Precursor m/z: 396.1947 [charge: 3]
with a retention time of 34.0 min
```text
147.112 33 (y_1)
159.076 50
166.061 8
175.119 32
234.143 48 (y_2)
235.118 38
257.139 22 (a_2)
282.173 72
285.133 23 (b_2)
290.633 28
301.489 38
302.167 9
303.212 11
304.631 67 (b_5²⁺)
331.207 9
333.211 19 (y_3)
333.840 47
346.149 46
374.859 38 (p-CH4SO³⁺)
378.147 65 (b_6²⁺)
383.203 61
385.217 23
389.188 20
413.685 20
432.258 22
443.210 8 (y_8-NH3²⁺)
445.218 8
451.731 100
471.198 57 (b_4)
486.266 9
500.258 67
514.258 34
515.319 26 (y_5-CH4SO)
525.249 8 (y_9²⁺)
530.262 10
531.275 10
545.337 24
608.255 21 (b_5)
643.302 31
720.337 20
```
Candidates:
  HFGEHM[Oxidation]VVSK (confidence 0.99)
Formula: C52H79N15O15S; Monoisotopic mass: 1185.5601 Da; Error: +1.8 ppm; Explained intensity: 34%; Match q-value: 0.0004; Order taken from the database: G3-E4

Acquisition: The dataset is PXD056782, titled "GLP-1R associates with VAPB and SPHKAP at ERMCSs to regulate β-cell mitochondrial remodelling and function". The origin of the sample is Rattus norvegicus. The digest was prepared with trypsin. Fragmentation was carried out by HCD, with Q Exactive as the instrument.